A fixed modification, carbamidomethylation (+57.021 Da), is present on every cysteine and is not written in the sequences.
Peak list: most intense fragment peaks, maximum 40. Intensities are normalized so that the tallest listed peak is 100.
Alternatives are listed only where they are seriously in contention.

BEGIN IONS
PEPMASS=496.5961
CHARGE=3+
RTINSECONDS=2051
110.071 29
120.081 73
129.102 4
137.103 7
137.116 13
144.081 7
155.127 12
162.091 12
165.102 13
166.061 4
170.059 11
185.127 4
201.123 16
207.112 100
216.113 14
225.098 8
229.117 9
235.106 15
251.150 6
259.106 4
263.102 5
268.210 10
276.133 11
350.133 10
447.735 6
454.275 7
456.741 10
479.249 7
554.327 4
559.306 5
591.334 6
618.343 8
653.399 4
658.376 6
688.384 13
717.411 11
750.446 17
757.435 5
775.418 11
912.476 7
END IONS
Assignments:
* 155.127 = y_1 +K[+8.0142]
* 268.210 = y_2 +L
* 454.275 = y_4 +GE
* 591.334 = y_5 +H
* 688.384 = y_6 +P
* 775.418 = y_7 +S
* 912.476 = y_8 +H
* 456.741 = y_8^2
* 235.106 = b_2 +SF
* 350.133 = b_3 +D
* 137.116 = y_1-H2O
* 447.735 = y_8-H2O^2
* 207.112 = a_2
* 201.123 = int DL-CO
* 225.098 = int HS
* 229.117 = int DL
* 251.150 = int IH
* 263.102 = int FD
* 110.071 = immonium H
* 120.081 = immonium F
Peptide: SFDLIHSPHGELK[+8.0142] - 99%
Chemical formula: C61[13C]6H102N16[15N]2O20 | Theoretical neutral mass: 1486.7660 Da | Explained intensity: 69% | Bonds covered: 9 of 12 | Protein match: WD repeat-containing protein 3 (WDR3, Q9UNX4)

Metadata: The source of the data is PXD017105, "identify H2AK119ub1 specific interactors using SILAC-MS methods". Organism: Homo sapiens. Experimental condition: strain: HEK293T; material: nuclear extract pull-down; extract: mononucleosome pull-down, in-gel digest; bait: H2AK119ub1 mononucleosome and unmodified H2A mononucleosome mixed. The enzyme used for digestion was trypsin. The measurements used Q Exactive as the mass spectrometer and HCD for fragmentation.